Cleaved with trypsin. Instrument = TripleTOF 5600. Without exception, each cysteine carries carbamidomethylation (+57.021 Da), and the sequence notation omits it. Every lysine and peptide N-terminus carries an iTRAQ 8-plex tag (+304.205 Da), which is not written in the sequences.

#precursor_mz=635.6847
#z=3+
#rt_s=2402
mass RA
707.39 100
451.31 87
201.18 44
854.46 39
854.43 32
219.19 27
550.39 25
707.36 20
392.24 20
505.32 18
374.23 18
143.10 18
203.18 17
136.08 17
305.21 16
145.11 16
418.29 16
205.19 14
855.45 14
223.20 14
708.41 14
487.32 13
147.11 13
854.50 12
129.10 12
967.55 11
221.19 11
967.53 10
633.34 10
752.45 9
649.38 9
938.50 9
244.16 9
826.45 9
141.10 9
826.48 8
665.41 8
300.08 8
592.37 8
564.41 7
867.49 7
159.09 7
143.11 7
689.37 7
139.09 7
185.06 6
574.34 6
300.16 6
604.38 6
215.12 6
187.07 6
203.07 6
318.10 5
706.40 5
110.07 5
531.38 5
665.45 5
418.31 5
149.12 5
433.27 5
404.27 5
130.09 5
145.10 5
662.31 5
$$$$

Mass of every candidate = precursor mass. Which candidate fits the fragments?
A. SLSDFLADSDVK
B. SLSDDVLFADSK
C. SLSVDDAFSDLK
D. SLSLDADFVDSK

The answer is A, SLSDFLADSDVK.

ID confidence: very high
What each peak is: {"y1": 451.31, "y2": 550.39, "y3": 665.41, "y4": 752.45, "y5": 867.49, "y6": 938.50, "b1": 392.24, "b2": 505.32, "b3": 592.37, "b4": 707.39, "b5": 854.46, "b6": 967.53, "b2-H2O": 487.32, "b3-H2O": 574.34, "b4-H2O": 689.37, "int(SD-H2O)": 185.06, "int(AD)": 187.07, "int(SD)": 203.07, "whole tag": 305.21}